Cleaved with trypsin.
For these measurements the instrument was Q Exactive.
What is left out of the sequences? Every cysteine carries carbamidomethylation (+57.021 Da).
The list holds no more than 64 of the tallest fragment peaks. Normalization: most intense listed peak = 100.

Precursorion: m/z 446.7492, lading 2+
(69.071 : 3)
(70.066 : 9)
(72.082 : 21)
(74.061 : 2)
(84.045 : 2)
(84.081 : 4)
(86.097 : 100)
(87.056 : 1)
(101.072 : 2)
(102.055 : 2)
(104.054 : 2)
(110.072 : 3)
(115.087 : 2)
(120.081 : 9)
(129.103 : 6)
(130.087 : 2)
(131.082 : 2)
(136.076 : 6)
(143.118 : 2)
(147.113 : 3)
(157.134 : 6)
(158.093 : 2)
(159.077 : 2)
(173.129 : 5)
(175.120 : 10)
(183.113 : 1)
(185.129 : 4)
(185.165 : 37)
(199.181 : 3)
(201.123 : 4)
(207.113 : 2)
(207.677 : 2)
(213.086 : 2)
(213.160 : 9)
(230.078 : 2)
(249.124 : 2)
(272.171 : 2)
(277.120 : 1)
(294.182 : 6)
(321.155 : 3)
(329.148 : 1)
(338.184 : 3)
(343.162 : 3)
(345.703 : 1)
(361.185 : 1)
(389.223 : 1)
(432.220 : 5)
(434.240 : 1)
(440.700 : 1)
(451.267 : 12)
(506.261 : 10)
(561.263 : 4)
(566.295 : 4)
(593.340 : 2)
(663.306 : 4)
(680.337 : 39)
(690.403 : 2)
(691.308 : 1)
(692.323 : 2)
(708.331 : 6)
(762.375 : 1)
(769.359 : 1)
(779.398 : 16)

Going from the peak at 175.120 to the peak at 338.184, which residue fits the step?
A gap of 163.064 fits tyrosine (Y), residue mass 163.063.

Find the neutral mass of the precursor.
From (m/z − 1.00728) × 2 we get 891.484 Da.

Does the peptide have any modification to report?
Negative.

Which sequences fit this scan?
IVNDLYR (almost certain)

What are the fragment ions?
72.082 -> Imm-V, 86.097 -> Imm-L/I, 87.056 -> Imm-N, 136.076 -> Imm-Y, 158.093 -> y1-NH3, 175.120 -> y1, 185.165 -> a2, 213.160 -> b2, 230.078 -> internal ND, 321.155 -> y2-NH3, 329.148 -> internal VND, 338.184 -> y2, 343.162 -> internal NDL, 434.240 -> y3-NH3, 451.267 -> y3, 566.295 -> y4, 663.306 -> y5-NH3, 680.337 -> y5, 762.375 -> y6-NH3

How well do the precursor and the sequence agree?
The computed m/z is 446.7480; the error is therefore +2.7 ppm.